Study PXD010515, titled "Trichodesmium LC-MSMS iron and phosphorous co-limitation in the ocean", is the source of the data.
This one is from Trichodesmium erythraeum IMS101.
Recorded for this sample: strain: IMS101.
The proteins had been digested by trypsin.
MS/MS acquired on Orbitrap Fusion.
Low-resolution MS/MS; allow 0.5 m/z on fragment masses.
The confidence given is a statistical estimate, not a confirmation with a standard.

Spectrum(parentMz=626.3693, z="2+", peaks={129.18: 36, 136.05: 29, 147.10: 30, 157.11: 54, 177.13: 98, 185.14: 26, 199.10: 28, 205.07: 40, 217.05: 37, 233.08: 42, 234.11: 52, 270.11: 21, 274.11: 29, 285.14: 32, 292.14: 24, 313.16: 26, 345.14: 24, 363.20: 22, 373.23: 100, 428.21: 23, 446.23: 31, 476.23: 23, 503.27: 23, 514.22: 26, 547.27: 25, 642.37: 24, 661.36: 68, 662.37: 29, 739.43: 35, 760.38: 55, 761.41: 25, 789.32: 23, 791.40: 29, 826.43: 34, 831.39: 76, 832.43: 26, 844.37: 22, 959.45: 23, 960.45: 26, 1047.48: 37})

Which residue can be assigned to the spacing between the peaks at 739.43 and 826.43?
It works out to 87.00, which fits serine (S) (residue mass 87.03).

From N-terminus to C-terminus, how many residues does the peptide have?
Length: 13 residues.

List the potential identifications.
AIAGLSPVGIPEK (very high)

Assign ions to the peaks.
y1-H2O at 129.18; y1 at 147.10; a2 at 157.11; b2 at 185.14; a4 at 285.14; b4 at 313.16; y3 at 373.23; y6 at 642.37; y7 at 739.43; y8 at 826.43

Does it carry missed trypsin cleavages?
It has none.

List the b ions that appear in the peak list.
b2 and b4.

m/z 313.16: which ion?
The ion b4 gives the peak at m/z 313.16; it corresponds to the first 4 residues (AIAG), charge 1+.